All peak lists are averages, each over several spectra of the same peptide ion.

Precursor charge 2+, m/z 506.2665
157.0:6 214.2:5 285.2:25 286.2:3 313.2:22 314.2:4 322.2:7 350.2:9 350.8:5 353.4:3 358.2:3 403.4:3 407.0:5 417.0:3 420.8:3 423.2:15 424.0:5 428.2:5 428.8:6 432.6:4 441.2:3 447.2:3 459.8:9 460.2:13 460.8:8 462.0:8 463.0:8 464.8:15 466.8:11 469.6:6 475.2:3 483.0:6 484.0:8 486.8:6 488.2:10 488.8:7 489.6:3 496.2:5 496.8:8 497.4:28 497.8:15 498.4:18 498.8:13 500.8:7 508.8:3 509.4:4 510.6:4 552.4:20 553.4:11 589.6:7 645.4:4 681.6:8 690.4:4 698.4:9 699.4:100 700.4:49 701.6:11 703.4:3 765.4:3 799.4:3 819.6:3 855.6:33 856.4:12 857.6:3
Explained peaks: y2 +FR = 322.2, y3 +T = 423.2, y4 +E = 552.4, y5 +F = 699.4, y5++ = 350.2, y7 +GV = 855.6, b3 +GVG = 214.2, b4 +V = 313.2, b5 +F = 460.2, b7 +ET = 690.4, a4 = 285.2, prec-H2O++ = 497.4, y5 iso1 = 700.4, y7 iso1 = 856.4
Potential peptides: {"GVGVFETFR": 0.99}
Share of listed intensity explained: 52% | Bonds covered: 6 of 8 | Order not shown by the fragments: G1-V2, F8-R9

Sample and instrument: Organism: Danio rerio. MS2 fragmentation method: CID. The fragment scans are low resolution (about ±0.5 m/z).